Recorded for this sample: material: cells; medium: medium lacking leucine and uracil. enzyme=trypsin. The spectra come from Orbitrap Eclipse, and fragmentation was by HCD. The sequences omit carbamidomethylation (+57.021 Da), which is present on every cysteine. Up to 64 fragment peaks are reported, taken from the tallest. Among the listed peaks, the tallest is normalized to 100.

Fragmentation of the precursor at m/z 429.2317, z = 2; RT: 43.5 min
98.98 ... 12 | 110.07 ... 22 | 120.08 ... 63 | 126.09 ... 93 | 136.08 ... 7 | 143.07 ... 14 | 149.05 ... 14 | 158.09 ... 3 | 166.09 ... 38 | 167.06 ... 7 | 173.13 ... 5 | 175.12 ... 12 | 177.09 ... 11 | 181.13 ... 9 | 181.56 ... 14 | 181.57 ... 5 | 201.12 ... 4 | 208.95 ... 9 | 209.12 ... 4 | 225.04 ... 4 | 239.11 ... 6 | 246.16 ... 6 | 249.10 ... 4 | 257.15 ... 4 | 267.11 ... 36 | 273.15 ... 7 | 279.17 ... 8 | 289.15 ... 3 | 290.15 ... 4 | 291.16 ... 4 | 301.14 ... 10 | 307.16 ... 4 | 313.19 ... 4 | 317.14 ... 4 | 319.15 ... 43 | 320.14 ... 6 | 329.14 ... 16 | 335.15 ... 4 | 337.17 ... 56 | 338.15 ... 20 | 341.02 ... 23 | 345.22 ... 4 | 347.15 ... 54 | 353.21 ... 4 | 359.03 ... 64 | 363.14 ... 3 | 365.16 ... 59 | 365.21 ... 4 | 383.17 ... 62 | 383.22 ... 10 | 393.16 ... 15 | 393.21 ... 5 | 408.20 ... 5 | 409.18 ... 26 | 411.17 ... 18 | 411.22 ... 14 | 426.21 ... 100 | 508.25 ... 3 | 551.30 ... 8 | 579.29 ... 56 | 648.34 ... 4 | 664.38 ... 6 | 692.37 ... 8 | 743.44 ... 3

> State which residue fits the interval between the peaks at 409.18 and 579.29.
A difference of 170.11 is observed; it matches lysine (K) with acetylation, residue mass 170.11.

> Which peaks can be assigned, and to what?
y1 +F 166.09, y2 +L 279.17, b2 +HE 267.11, b3 +A 338.15, b4 +A 409.18, b5 +K[Acetyl] 579.29, b5(2+) 290.15, b6 +L 692.37, b2-18 249.10, b3-18 320.14, a2 239.11, a5 551.30, a6 664.38, AAK[Acetyl] internal 313.19, immonium H 110.07, immonium F 120.08, immonium K(ac)-17 126.09

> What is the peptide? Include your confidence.
HEAAK[Acetyl]LF
Estimated probability: 98%
Lower-ranked matches: -

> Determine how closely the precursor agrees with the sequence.
Theoretical m/z = 429.2294, thus error = +5.3 ppm.

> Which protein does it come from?
Glutamine synthetase (GLN1, P32288), residues 112 to 118.